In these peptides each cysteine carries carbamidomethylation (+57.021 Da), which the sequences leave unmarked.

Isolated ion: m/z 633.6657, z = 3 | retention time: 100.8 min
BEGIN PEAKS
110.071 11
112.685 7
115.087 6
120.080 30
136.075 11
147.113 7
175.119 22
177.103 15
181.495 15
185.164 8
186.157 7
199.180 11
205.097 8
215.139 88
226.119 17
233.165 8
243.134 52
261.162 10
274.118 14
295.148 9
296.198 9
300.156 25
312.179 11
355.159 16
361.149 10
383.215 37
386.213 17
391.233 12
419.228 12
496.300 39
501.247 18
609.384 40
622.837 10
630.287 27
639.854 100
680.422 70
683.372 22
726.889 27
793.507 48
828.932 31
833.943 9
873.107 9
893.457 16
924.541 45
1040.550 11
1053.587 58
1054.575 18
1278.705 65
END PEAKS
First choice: LEGFSSPQEMLALLAHR
Confidence in the match: firm
Not ruled out: none
Precursor mass error: +1.7 ppm
Share of listed intensity explained: 76%
Cleavages seen: 15 of 16
Source protein: GNL3L/Grn1 GTPase (TGME49_203490, S8GNG8)
Location: 466-482
Taxon: Toxoplasma gondii
Stretches of unproven order: P7-Q8
Fragment assignments: 175.12 [y1], 312.18 [y2], 383.22 [y3], 496.30 [y4], 609.38 [y5], 680.42 [y6], 793.51 [y7], 924.54 [y8], 1053.59 [y9], 1278.71 [y11], 639.85 [y11^2], 683.37 [y12^2], 726.89 [y13^2], 828.93 [y15^2], 893.46 [y16^2], 243.13 [b2], 300.16 [b3], 215.14 [a2], 177.10 [int(GF-CO)], 205.10 [int(GF)], 226.12 [int(PQ)], 355.16 [int(PQE)], 110.07 [immonium H], 120.08 [immonium F]

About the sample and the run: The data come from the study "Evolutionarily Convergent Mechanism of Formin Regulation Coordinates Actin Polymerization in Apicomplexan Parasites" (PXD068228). Organism of origin: Toxoplasma gondii ME49. Protein digestion was performed with trypsin. The mass spectrometer was Orbitrap Eclipse.